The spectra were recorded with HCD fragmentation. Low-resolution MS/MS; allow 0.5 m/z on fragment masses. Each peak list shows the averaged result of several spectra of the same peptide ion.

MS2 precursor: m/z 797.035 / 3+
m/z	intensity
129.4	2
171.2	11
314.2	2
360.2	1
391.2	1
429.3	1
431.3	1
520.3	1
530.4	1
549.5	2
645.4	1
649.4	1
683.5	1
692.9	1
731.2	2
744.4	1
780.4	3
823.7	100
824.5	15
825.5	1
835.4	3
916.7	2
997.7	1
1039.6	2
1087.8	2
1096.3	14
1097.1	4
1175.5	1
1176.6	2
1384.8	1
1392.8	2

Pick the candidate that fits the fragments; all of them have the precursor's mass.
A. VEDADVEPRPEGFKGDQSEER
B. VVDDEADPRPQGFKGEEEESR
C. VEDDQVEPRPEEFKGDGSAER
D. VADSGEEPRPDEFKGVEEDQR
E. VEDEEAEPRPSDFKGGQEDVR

(B)

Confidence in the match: firm, 99%
Identified fragments: a2 171.2, b3 314.2, y3 391.2, b4 429.3, y4 520.3, y14^3 549.5, y14^2 823.7, y7 835.4, y19^2 1096.3, y12 1392.8